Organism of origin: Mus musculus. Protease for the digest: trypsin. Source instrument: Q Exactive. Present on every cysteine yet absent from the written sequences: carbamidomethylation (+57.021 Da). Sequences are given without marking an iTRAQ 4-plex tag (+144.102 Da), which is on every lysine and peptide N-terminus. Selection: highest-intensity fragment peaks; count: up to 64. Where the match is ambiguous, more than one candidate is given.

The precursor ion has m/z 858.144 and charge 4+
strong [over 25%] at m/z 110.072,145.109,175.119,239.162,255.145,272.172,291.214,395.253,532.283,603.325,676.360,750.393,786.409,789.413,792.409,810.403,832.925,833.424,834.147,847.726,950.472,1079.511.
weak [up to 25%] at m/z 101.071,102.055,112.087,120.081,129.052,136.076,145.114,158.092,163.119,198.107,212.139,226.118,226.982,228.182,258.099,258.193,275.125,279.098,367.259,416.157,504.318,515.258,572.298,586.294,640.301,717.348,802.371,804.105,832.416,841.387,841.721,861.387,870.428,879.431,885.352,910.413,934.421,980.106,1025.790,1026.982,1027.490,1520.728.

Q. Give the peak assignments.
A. y1 175.119 | y2 272.172 | y4 532.283 | y5 603.325 | y6 750.393 | y7 879.431 | y8 950.472 | y9 1079.511 | y10²⁺ 676.360 | y12²⁺ 789.413 | y13²⁺ 832.925 | y17²⁺ 1026.982 | b1 258.193 | b2 395.253 | b5 810.403 | y1-NH3 158.092 | y2-NH3 255.145 | y4-NH3 515.258 | y5-NH3 586.294 | b9-H3PO4²⁺ 640.301 | a2 367.259 | a3 504.318 | HH internal 275.125 | YD internal 279.098 | HYD internal 416.157 | imm(E) 102.055 | imm(H) 110.072 | imm(R-NH3) 112.087 | imm(F) 120.081 | imm(Y) 136.076 | whole tag 145.109 | y13²⁺+i 833.424

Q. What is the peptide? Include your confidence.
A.
1. LHHYDERS[Phospho]DGESDSPEKEAEFAPYPR 0.85

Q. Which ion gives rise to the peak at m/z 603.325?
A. m/z 603.325: y5, the last 5 residues (APYPR), charge 1+.

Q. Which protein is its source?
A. Amyloid-beta A4 precursor protein-binding family A member 1 (Apba1, B2RUJ5), residues 239 to 264.

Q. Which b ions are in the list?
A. b1, b2 and b5.

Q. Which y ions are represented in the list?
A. y1, y2, y4, y5, y6, y7, y8, y9, y10, y12, y13 and y17.